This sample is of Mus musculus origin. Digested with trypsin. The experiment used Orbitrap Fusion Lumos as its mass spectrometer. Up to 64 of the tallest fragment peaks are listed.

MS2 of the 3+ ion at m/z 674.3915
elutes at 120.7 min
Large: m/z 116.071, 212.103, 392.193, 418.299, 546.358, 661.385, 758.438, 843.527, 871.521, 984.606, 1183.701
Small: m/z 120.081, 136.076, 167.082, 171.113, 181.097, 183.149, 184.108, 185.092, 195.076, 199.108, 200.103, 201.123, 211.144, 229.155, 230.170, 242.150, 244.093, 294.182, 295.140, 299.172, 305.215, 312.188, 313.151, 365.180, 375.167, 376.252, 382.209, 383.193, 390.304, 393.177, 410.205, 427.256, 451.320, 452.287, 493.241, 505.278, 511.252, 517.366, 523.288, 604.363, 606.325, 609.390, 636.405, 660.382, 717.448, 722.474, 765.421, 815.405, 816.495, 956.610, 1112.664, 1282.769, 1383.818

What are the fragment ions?
y_1 at 116.071; internal AV at 171.113; internal TP-H2O at 181.097; internal PN-CO at 184.108; internal TP at 199.108; internal QA at 200.103; internal VT at 201.123; y_2-H2O at 211.144; internal PN at 212.103; y_2 at 229.155; internal LQ at 242.150; internal QD at 244.093; internal TPN-H2O at 295.140; internal QAV at 299.172; cleaved tag at 305.215; y_3-H2O at 312.188; internal TPN at 313.151; a_1 at 390.304; internal TPNP at 410.205; b_1 at 418.299; y_4 at 427.256; internal PLLQ at 452.287; y_5-H2O at 523.288; b_2 at 546.358; b_3 at 661.385; b_4 at 758.438; a_5 at 843.527; b_5 at 871.521; a_6 at 956.610; b_6 at 984.606; b_7 at 1112.664; b_8 at 1183.701; b_9 at 1282.769; b_10 at 1383.818

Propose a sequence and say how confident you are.
[TMTpro]-IQDPLLQAVTPNPTLP
ID confidence: confident